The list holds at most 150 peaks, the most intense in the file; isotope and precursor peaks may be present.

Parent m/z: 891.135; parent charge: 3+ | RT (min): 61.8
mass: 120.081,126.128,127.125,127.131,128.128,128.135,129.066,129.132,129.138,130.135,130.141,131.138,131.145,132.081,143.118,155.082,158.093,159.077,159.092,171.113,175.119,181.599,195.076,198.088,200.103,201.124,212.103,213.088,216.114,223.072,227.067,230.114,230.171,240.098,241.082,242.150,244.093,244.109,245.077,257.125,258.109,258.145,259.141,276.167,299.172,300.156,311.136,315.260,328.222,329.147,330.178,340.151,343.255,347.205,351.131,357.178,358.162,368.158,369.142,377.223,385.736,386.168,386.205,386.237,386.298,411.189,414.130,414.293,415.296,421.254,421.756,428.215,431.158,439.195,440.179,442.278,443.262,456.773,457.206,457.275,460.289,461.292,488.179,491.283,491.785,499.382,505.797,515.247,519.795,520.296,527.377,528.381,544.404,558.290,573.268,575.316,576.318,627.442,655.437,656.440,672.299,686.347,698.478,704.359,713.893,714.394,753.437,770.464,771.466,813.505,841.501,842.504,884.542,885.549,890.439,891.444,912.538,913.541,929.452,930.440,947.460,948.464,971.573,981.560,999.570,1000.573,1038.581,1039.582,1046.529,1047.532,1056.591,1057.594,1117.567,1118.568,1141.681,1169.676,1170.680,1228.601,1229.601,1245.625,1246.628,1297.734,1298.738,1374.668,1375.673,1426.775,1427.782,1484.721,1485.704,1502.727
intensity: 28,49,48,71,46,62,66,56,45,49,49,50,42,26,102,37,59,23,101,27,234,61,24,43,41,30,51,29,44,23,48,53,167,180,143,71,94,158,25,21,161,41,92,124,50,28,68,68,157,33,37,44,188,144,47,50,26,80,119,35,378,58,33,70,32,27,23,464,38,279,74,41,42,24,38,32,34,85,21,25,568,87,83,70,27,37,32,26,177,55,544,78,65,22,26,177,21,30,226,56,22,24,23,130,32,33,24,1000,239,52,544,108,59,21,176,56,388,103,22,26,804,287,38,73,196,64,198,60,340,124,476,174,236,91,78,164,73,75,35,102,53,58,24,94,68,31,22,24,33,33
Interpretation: [+229.1629]-LALQDAASGLQEQAVGWEDLATR (secure, 99%)
Calculated mass: 2670.3816 Da
Backbone bonds with an ion: 21 of 22
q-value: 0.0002
Observed mass: 2670.383 Da
Order not fixed by the main ion series: G16-W17
Fragment annotation: 126.13: reporter | 127.13: reporter | 127.13: reporter | 128.13: reporter | 128.14: reporter | 129.13: reporter | 129.14: reporter | 130.14: reporter | 130.14: reporter | 131.14: reporter | 131.15: reporter | 143.12: int. GL-CO | 158.09: y1-NH3 | 159.08: int. AS | 159.09: imm(W) | 171.11: int. GL | 175.12: y1 | 200.10: int. QA | 212.10: int. AAS-H2O | 216.11: int. GW-CO | 227.07: int. ED-H2O | 230.11: int. AAS | 230.17: intact tag | 240.10: int. QE-H2O | 242.15: int. LQ | 244.09: int. QD | 244.11: int. GW | 245.08: int. ED | 258.11: int. QE | 258.15: int. SGL | 259.14: y2-NH3 | 276.17: y2 | 299.17: int. GLQ | 300.16: int. DLA | 311.14: int. EQA-H2O | 315.26: a1 | 329.15: int. EQA | 330.18: y3-NH3 | 340.15: int. EDL-H2O | 343.26: b1 | 347.21: y3 | 357.18: int. LQD | 358.16: int. EDL | 368.16: int. QEQ-H2O | 386.17: int. QEQ | 386.21: int. SGLQ | 386.30: a2 | 414.29: b2 | 415.30: b2 iso1 | 428.22: int. ALQD | 431.16: int. WED | 442.28: y4-H2O | 443.26: y4-NH3 | 457.21: int. QEQA | 460.29: y4 | 461.29: y4 iso1 | 488.18: int. GWED | 499.38: a3 | 527.38: b3 | 528.38: b3 iso1 | 558.29: y5-NH3 | 575.32: y5 | 576.32: y5 iso1 | 627.44: a4 | 655.44: b4 | 656.44: b4 iso1 | 686.35: y6-H2O | 704.36: y6 | 753.44: b5-NH3 | 770.46: b5 | 771.47: b5 iso1 | 813.51: a6 | 841.50: b6 | 842.50: b6 iso1 | 884.54: a7 | 885.55: a7 iso1 | 912.54: b7 | 913.54: b7 iso1 | 929.45: y8-H2O | 930.44: y8-NH3 | 947.46: y8 | 948.46: y8 iso1 | 971.57: a8 | 981.56: b8-H2O | 999.57: b8 | 1000.57: b8 iso1 | 1038.58: b9-H2O | 1039.58: b9-H2O iso1 | 1046.53: y9 | 1047.53: y9 iso1 | 1056.59: b9 | 1057.59: b9 iso1 | 1117.57: y10 | 1118.57: y10 iso1 | 1141.68: a10 | 1169.68: b10 | 1170.68: b10 iso1 | 1228.60: y11-NH3 | 1229.60: y11-NH3 iso1 | 1245.63: y11 | 1246.63: y11 iso1 | 1297.73: b11 | 1298.74: b11 iso1 | 1374.67: y12 | 1375.67: y12 iso1 | 1426.78: b12 | 1427.78: b12 iso1 | 1484.72: y13-H2O | 1485.70: y13-NH3 | 1502.73: y13

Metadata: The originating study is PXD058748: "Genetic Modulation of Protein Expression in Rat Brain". The sample was taken from Rattus norvegicus. Recorded for this sample: material: whole brain. Peptides were produced with trypsin as the protease. The instrument in this experiment was Orbitrap Fusion; ions were fragmented by HCD.